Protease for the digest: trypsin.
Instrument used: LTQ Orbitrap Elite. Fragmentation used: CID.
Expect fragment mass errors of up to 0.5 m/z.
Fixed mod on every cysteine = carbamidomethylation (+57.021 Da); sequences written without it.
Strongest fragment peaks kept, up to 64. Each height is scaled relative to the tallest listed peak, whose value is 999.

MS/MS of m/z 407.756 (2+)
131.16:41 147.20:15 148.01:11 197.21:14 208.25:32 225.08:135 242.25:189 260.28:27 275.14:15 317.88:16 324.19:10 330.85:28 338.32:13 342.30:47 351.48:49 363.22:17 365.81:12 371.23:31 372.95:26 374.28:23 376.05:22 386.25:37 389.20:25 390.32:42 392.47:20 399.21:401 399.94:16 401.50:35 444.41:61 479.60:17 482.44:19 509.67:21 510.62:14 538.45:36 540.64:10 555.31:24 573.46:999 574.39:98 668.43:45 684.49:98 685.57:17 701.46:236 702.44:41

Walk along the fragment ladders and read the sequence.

Converting the precursor at m/z 407.756 (2+) to neutral mass gives 813.497 Da.

We read the y series from the C-terminus, starting from water plus a proton (19.018):
y1 147.20: +128.18 = K/Q
y2 260.28: +113.08 = L/I
y4 444.41: +184.13 = a gap that could be A + L/I, or P + S
y5 573.46: +129.05 = E
y6 701.46: +128.00 = K/Q
Intact peptide (MH+) less the final y ion: 113.04 = L/I

b series, reading in from the N-terminus, initial value a proton (1.007):
b? 371.23: +370.22 = an open gap
b? 555.31: +184.08 = a gap that could be A + L/I, or P + S
b? 668.43: +113.12 = L/I
Difference between MH+ less water and the last b ion: 128.06 = K/Q

Result: L(K/Q)E[184.08 Da]L(K/Q), incomplete where a mass is shown. Read L as L or I.

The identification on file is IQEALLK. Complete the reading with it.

Gap 184.08 -> AL (184.121)
Total: 813.496 Da calculated, 813.497 Da from the precursor.

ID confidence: 99%
Peak assignments: 147.20 = y1, 260.28 = y2, 444.41 = y4, 573.46 = y5, 701.46 = y6, 371.23 = b3, 555.31 = b5, 668.43 = b6, 684.49 = y6-NH3, 225.08 = b2-NH3, 538.45 = b5-NH3, 242.25 = b2 or y2-H2O, 399.21 = precursor-H2O^2+, 574.39 = y5 isotope, 685.57 = y6-NH3 isotope, 702.44 = y6 isotope